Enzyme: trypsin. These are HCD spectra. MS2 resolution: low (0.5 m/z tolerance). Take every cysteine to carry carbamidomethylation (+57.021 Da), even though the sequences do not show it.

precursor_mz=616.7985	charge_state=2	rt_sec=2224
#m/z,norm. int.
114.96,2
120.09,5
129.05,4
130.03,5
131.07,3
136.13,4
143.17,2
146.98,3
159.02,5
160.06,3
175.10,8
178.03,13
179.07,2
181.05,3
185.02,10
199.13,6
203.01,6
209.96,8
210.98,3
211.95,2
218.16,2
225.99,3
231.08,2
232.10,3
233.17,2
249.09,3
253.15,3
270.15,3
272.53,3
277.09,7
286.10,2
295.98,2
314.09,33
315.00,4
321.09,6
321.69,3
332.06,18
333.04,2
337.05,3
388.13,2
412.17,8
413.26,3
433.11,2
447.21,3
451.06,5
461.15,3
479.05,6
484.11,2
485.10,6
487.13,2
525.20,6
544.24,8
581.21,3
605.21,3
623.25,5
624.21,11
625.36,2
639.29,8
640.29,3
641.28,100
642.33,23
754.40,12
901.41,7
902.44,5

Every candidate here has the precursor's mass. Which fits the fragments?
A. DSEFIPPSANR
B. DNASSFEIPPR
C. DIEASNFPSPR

Option A: DSEFIPPSANR. In terms of matched b and y ions, the counts are 12 for A, 3 for B and 2 for C.

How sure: secure
Peaks accounted for:
mz,ion
120.09,F immonium
175.10,y(1)
185.02,b(2)-H2O
203.01,b(2)
314.09,b(3)-H2O
332.06,b(3)
447.21,y(4)
461.15,b(4)-H2O
479.05,b(4)
544.24,y(5)
623.25,y(6)-H2O
624.21,y(6)-NH3
625.36,y(6)-NH3 iso1
641.28,y(6)
642.33,y(6) iso1
754.40,y(7)
901.41,y(8)
902.44,y(8) iso1